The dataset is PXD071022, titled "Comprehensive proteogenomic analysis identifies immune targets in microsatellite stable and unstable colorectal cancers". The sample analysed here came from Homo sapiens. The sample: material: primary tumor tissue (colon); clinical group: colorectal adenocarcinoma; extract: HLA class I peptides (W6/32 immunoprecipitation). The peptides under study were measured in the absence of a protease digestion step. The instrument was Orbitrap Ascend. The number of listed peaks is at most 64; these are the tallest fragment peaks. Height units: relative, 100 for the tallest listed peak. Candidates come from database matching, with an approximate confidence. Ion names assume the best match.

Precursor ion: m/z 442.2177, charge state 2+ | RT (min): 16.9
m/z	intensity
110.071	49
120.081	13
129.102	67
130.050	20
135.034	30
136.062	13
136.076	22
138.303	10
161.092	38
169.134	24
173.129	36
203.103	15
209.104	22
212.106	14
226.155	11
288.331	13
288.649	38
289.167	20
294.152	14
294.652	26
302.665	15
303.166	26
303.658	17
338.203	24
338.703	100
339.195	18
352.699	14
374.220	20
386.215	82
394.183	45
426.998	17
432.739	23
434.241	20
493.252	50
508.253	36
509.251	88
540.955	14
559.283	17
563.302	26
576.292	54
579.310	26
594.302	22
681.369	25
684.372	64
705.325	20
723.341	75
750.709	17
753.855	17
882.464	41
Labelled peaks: 161.092 y2 +AA | 209.104 b2 +HA | 394.183 b4 +NA | 493.252 b5 +V | 594.302 b6 +T | 723.341 b7 +E | 576.292 b6-H2O | 288.649 b6-H2O^2 | 110.071 Imm-H
First choice: HANAVTEAA (prob. 99%)
Molecular formula: C36H58N12O14 | Calculated monoisotopic mass: 882.4195 Da | Intensity explained: 26% | Bonds covered: 5 of 8 | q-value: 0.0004 | Taxon: Homo sapiens | Order taken from the database: H1-A2, N3-A4